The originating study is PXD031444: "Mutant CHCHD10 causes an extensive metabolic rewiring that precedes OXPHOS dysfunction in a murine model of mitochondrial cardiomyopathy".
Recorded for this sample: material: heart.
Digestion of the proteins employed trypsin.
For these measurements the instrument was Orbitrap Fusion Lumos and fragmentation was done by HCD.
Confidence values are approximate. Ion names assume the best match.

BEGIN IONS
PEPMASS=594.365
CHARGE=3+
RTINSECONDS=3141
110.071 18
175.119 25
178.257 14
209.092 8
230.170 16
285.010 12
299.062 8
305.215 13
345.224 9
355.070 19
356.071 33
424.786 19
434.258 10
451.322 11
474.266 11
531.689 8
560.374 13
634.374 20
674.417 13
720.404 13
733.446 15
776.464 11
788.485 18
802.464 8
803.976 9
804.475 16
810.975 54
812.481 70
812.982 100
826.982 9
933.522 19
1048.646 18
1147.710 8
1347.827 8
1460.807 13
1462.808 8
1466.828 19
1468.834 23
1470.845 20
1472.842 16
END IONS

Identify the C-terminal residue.
That is arginine (R).

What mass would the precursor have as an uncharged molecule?
From (m/z − 1.00728) × 3 we get 1780.073 Da.

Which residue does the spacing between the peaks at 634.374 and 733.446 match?
With a residue mass of 99.068, valine (V) matches the gap of 99.072.

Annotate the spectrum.
| m/z | ion |
|---|---|
| 175.119 | y1 +R |
| 424.786 | y4++ +IQK(tmtpro) |
| 1048.646 | y6 +AE |
| 1147.710 | y7 +V |
| 1347.827 | y9 +SL |
| 674.417 | y9++ |
| 434.258 | b1 +(tmtpro)-E |
| 634.374 | b3 +SL |
| 733.446 | b4 +V |
| 804.475 | b5 +A |
| 933.522 | b6 +E |
| 305.215 | cleaved tag |

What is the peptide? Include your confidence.
(tmtpro)-ESLVAEIQK(tmtpro)R, 0.99

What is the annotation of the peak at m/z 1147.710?
For m/z 1147.710, the assignment is y7: the last 7 residues (VAEIQKR), charge 1+.

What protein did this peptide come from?
Histidine--tRNA ligase, mitochondrial (Hars2, Q99KK9), residues 492 to 501.

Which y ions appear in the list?
y1, y4, y6, y7 and y9.

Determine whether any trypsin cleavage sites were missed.
The sequence shows 1: after K9.